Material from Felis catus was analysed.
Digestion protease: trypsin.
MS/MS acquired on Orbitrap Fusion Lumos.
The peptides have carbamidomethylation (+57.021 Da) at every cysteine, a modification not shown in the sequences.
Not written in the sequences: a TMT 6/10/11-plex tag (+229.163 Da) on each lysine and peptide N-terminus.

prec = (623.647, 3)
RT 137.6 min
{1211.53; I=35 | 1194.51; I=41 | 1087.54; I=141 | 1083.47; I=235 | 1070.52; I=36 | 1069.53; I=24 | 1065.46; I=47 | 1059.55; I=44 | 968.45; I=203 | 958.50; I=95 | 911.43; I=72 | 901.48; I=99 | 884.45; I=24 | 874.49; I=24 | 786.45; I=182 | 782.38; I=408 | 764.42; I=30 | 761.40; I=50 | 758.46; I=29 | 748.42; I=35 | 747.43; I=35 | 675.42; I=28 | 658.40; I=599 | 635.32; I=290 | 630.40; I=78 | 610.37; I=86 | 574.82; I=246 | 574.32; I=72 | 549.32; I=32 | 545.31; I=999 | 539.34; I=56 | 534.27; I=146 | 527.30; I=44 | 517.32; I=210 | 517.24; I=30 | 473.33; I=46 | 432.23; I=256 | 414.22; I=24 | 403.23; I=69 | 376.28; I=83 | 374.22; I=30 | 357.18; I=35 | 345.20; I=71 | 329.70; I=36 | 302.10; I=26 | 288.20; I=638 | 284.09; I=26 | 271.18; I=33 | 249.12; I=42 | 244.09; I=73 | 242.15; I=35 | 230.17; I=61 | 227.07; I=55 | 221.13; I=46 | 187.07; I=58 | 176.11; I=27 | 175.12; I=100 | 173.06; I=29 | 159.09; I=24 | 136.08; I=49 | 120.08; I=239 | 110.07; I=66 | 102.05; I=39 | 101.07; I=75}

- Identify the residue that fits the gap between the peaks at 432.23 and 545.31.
  Difference 113.08, in line with leucine or isoleucine (L/I) (residue mass 113.08).

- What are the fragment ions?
  101.07 -> Imm-Q, 102.05 -> Imm-E, 120.08 -> Imm-F, 173.06 -> internal DG, 175.12 -> y1+, 187.07 -> internal GE, 221.13 -> internal FT-CO, 230.17 -> tag ion, 242.15 -> internal LQ, 244.09 -> internal QD, 249.12 -> internal FT, 271.18 -> y2-NH3+, 284.09 -> internal DGE-H2O, 288.20 -> y2+, 302.10 -> internal DGE, 345.20 -> b1+, 357.18 -> internal LQD, 403.23 -> y3+, 414.22 -> b2-H2O+, 432.23 -> b2+, 517.24 -> y4-NH3+, 517.32 -> a3+, 527.30 -> b3-H2O+, 534.27 -> y4+, 545.31 -> b3+, 630.40 -> a4+, 635.32 -> y5+, 658.40 -> b4+, 758.46 -> a5+, 782.38 -> y6+, 786.45 -> b5+, 884.45 -> b6-NH3+, 901.48 -> b6+, 911.43 -> y7+, 958.50 -> b7+, 968.45 -> y8+, 1059.55 -> a8+, 1065.46 -> y9-H2O+, 1069.53 -> b8-H2O+, 1070.52 -> b8-NH3+, 1083.47 -> y9+, 1087.54 -> b8+, 1194.51 -> y10-NH3+, 1211.53 -> y10+

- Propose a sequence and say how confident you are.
  DSLLQDGEFTMDLR (prob. 99%)